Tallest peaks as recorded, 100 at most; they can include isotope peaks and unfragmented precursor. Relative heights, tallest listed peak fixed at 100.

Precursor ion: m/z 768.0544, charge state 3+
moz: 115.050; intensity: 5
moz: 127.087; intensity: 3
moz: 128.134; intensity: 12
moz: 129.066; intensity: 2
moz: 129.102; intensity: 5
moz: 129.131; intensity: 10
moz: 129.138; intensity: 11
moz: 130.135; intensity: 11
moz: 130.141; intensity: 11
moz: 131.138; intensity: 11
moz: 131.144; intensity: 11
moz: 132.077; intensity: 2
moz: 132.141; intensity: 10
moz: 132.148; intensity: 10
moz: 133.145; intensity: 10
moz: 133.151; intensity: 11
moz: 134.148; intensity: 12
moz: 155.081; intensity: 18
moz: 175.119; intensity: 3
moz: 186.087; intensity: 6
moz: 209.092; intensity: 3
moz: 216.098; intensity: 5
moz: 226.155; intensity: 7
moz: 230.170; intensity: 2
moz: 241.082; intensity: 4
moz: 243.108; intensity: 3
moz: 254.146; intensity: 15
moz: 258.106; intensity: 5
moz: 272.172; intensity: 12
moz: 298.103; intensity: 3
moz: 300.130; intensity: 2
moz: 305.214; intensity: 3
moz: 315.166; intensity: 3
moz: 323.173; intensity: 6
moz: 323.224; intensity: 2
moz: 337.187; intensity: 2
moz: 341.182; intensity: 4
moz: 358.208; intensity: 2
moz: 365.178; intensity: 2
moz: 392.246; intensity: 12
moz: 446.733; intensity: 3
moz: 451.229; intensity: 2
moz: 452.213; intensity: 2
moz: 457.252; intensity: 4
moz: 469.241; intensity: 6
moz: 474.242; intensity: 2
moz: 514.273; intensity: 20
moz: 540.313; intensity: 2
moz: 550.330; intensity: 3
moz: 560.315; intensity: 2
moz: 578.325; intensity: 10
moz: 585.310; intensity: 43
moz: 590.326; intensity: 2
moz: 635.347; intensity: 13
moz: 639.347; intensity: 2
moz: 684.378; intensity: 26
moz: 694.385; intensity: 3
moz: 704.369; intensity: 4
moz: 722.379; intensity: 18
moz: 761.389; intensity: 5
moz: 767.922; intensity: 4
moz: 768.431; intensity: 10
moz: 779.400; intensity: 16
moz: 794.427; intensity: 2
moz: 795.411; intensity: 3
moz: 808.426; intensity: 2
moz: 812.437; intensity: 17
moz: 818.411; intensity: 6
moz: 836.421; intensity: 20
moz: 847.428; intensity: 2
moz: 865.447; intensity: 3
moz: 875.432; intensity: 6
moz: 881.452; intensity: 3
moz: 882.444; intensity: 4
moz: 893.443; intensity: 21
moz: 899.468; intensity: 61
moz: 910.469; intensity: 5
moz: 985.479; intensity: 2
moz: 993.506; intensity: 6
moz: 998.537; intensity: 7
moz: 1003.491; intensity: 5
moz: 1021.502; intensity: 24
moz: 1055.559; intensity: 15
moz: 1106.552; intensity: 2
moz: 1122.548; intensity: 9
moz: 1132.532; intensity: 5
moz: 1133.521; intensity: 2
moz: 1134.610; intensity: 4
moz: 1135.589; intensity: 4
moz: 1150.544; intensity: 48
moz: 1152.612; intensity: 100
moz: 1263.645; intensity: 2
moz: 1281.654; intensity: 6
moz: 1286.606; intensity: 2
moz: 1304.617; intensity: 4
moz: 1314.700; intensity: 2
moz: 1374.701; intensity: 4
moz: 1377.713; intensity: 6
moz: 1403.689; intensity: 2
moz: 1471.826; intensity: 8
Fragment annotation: y(1) +R 175.119, y(2) +P 272.172, y(4) +GQ 457.252, y(5) +G 514.273, y(6) +A 585.310, y(7) +V 684.378, y(8) +Q 812.437, y(9) +S 899.468, y(10) +V 998.537, y(11) +G 1055.559, y(12) +P 1152.612, y(13) +E 1281.654, b(1) +(tmtpro)-S 392.246, b(2) +W 578.325, b(3) +G 635.347, b(4) +S 722.379, b(5) +G 779.400, b(6) +G 836.421, b(7) +G 893.443, b(8) +Q 1021.502, b(9) +E 1150.544, b(11) +PG 1304.617, b(12) +V 1403.689, y(8)-NH3 795.411, y(9)-H2O 881.452, y(9)-NH3 882.444, y(12)-H2O 1134.610, y(12)-NH3 1135.589, y(13)-H2O 1263.645, b(2)-H2O 560.315, b(4)-H2O 704.369, b(5)-H2O 761.389, b(6)-H2O 818.411, b(7)-H2O 875.432, b(8)-H2O 1003.491, b(9)-H2O 1132.532, b(9)-NH3 1133.521, b(11)-H2O 1286.606, a(2) 550.330, a(4) 694.385, a(6) 808.426, a(7) 865.447, a(8) 993.506, a(9) 1122.548, internal GG 115.050, internal PG-CO 127.087, internal AG 129.066, internal PG 155.081, internal GQ 186.087, internal SQ 216.098, internal GGQ 243.108, internal QE 258.106, internal GGGQ 300.130, internal VSQ 315.166, internal PGVS 341.182, internal PGVSQ 469.241, tag ion 305.214, reporter 128.134, reporter 129.131, reporter 129.138, reporter 130.135, reporter 130.141, reporter 131.138, reporter 131.144, reporter 132.141, reporter 132.148, reporter 133.145, reporter 133.151, reporter 134.148
Putative IDs:
1. (tmtpro)-SWGSGGGQEPGVSQVAGGQPR | 99%
Modifications: a TMTpro tag on the N-terminus
Formula: C91[13C]7H153N29[15N]2O33
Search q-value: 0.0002
Source protein: RELT-like protein 2 (Rell2, Q5FVJ4)
Neutral mass: 2301.141 Da
Stretches of unproven order: G18-Q19

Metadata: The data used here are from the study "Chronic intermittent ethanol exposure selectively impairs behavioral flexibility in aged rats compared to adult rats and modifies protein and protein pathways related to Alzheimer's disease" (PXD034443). The material is from Rattus norvegicus. Sample conditions: material: hippocampus; time: aged (70 weeks old at start); tmt mix: ethanol gavage and water gavage rats; fraction: 22. Proteins were subjected to digestion with trypsin. Data acquired on Q Exactive HF.